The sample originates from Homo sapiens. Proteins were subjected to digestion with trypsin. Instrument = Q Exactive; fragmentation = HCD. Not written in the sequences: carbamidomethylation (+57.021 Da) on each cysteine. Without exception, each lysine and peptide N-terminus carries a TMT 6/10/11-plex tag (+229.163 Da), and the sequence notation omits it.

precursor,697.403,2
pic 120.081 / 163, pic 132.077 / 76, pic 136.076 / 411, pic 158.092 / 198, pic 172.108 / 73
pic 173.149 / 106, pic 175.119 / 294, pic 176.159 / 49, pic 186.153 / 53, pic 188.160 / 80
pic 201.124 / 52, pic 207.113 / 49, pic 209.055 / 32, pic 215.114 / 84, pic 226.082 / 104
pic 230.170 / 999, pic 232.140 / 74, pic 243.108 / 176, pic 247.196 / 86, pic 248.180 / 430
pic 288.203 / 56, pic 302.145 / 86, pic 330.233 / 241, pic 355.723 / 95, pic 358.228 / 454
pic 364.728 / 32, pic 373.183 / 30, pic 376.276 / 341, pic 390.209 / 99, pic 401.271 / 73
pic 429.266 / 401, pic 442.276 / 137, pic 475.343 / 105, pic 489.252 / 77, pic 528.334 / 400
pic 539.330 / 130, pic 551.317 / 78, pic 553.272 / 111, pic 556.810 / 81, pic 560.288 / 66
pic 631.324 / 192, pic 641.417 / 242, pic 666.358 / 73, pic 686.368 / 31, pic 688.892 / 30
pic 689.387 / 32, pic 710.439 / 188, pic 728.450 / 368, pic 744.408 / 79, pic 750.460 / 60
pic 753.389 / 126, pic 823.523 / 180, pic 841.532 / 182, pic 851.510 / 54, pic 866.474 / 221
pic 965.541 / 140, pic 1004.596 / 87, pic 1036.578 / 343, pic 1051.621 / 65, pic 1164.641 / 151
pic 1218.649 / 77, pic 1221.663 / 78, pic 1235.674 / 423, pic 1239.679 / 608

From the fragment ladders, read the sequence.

The precursor appears at m/z 697.403 with charge 2+; its neutral mass is 1392.791 Da.

y series, C-terminal end first, starting from the mass of water plus a proton (19.018):
y1 175.119: +156.101 = R
y2 232.140: +57.021 = G
y4 390.209: +158.069 = a gap (could be A + S, or G + T, in either order)
y5 553.272: +163.063 = Y
y6 666.358: +113.086 = L/I
y7 753.389: +87.031 = S
y8 866.474: +113.085 = L/I
y9 965.541: +99.067 = V
y10 1036.578: +71.037 = A
Last y -> MH+ (whole peptide): 357.22 = Q with the terminal +229.16

For the b series, read from the N-terminus and start from a proton (1.007):
b1 358.228: +357.221 = Q with the terminal +229.16
b2 429.266: +71.038 = A
b3 528.334: +99.068 = V
b4 641.417: +113.083 = L/I
b5 728.450: +87.033 = S
b6 841.532: +113.082 = L/I
b7 1004.596: +163.064 = Y

The steps fix QAVLSLY<gap 158.069>GR, where a mass stands for residues that they leave open. L stands for leucine or isoleucine, which have the same mass.

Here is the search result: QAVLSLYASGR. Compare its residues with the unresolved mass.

158.069 Da is AS, whose residues add up to 158.069.
Whole peptide: calculated 1392.793 Da, measured 1392.791.

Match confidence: almost certain
Assigned peaks: 136.076 -> Imm-Y, 158.092 -> y1-NH3, 175.119 -> y1, 201.124 -> int LS, 215.114 -> y2-NH3, 230.170 -> tag ion, 232.140 -> y2, 302.145 -> y3-NH3, 330.233 -> a1, 358.228 -> b1, 373.183 -> y4-NH3, 390.209 -> y4, 401.271 -> a2, 429.266 -> b2, 528.334 -> b3, 553.272 -> y5, 641.417 -> b4, 666.358 -> y6, 688.892 -> prec-NH3 2+, 710.439 -> b5-H2O, 728.450 -> b5, 753.389 -> y7, 823.523 -> b6-H2O, 841.532 -> b6, 866.474 -> y8, 965.541 -> y9, 1004.596 -> b7, 1036.578 -> y10